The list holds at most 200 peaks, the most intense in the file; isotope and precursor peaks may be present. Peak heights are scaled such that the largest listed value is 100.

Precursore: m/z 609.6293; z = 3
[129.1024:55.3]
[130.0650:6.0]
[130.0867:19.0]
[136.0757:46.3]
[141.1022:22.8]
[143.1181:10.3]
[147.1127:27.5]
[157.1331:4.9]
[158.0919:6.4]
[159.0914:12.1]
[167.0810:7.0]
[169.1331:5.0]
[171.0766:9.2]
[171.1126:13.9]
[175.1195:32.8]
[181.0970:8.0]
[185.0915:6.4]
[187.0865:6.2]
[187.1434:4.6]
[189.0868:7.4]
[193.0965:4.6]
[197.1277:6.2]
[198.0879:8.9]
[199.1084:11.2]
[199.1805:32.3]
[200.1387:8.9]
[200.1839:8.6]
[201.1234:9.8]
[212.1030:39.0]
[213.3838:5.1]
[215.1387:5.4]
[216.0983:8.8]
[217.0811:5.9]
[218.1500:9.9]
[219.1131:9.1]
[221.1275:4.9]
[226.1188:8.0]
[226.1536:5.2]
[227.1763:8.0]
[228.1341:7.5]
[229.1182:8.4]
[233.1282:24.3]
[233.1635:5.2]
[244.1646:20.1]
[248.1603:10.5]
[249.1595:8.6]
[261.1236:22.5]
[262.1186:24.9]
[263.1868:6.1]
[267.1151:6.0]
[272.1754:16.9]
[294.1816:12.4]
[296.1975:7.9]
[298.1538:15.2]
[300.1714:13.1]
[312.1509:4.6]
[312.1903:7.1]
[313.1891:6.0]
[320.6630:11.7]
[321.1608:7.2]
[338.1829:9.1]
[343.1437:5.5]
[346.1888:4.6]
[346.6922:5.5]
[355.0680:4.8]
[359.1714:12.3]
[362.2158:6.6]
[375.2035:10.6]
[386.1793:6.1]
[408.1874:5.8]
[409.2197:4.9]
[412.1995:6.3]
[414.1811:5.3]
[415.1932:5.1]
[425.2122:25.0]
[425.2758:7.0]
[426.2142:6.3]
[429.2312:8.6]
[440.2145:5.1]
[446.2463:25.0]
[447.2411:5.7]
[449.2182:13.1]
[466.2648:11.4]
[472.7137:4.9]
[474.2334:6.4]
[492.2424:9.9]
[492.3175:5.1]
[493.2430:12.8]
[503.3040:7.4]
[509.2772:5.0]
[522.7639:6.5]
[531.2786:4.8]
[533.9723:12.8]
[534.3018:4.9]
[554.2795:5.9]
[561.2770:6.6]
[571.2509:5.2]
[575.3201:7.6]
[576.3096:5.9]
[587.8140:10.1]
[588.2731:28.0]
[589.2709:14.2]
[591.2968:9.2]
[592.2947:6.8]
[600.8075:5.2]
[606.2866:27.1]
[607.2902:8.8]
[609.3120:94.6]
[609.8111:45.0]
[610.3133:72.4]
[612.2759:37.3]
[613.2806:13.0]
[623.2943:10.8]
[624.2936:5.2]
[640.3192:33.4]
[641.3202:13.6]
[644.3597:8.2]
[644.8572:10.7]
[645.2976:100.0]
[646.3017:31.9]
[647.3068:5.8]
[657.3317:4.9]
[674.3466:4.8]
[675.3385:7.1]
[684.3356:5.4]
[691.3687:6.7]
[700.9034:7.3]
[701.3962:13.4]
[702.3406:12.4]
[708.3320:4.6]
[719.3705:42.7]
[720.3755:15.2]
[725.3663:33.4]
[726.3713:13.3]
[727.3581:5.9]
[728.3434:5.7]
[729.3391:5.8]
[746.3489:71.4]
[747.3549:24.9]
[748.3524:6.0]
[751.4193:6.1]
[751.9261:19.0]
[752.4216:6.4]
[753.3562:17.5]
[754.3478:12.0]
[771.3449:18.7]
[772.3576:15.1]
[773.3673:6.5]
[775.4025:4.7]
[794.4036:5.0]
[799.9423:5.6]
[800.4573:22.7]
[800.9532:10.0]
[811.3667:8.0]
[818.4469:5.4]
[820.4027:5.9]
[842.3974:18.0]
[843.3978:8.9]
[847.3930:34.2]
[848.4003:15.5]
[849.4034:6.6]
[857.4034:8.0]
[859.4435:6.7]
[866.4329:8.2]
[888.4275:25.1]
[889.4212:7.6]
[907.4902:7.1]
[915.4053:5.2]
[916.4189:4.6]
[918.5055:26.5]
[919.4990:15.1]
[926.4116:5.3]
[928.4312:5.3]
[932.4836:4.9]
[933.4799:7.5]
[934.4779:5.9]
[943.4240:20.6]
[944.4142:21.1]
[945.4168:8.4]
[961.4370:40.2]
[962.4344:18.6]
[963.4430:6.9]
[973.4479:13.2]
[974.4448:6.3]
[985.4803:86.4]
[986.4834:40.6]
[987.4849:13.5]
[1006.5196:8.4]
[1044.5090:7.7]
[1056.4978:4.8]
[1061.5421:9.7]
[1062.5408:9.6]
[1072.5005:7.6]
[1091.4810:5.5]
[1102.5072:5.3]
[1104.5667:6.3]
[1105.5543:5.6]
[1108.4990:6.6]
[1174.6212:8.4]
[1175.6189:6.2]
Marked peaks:
175.1195: y1 +R
338.1829: y2 +Y
425.2122: y3 +S
588.2731: y4 +Y
645.2976: y5 +G
746.3489: y6 +T
847.3930: y7 +T
961.4370: y8 +N
1108.4990: y9 +F
217.0811: b2 +TD
492.2424: b4 +KF
606.2866: b5 +N
719.3705: b6 +I
866.4329: b7 +F
158.0919: y1-NH3
408.1874: y3-NH3
571.2509: y4-NH3
728.3434: y6-H2O
415.1932: y7-H2O^2
943.4240: y8-H2O
944.4142: y8-NH3
472.7137: y8-NH3^2
1091.4810: y9-NH3
474.2334: b4-H2O
702.3406: b6-NH3
189.0868: a2
375.2035: internal-FNI
136.0757: Imm-Y
426.2142: y3 M+1
589.2709: y4 M+1
607.2902: b5 M+1
646.3017: y5 M+1
647.3068: y5 M+2
720.3755: b6 M+1
747.3549: y6 M+1
748.3524: y6 M+2
848.4003: y7 M+1
849.4034: y7 M+2
945.4168: y8-NH3 M+1
962.4344: y8 M+1
963.4430: y8 M+2
Putative peptide: TDKFNIFNTTGYSYR
Match confidence: secure
Other possibilities: none
PTMs: none; Formula: C83H119N21O26; Monoisotopic mass: 1825.8635 Da; Mass error: +1.4 ppm; Intensity explained: 29%; Bonds covered: 12 of 14; Precursor neutral mass: 1825.866 Da; Order not shown by the fragments: T1-D2, K3-F4

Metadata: Source species: Maribacter sp. MAR_2009_72. Sample conditions: strain: MAR_2009_72 (DSM 29384); material: cells; medium: HaHa_100V with 0.3 g/L casamino acids; treatment: galactose; dose: 2 g/L; time: harvest at OD600 0.25. The peptides come from proteins digested with trypsin. The spectra come from Q Exactive HF, and fragmentation was by HCD.